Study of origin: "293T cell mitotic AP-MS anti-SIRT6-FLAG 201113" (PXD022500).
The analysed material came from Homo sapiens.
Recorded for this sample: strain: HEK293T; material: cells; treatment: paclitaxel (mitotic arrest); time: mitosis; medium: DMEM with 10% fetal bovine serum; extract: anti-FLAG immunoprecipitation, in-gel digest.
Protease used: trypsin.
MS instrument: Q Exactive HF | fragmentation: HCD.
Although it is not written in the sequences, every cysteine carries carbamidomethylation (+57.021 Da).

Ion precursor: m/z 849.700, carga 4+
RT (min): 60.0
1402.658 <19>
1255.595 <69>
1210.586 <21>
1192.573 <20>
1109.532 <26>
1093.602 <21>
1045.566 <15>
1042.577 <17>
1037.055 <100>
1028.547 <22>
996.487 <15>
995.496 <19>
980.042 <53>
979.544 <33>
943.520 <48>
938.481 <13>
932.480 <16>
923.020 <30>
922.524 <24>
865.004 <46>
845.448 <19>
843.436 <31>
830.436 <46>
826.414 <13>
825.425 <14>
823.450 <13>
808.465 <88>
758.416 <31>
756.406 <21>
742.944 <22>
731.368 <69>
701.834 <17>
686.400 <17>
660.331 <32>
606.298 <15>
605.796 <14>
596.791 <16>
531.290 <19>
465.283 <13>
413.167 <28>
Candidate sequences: unknown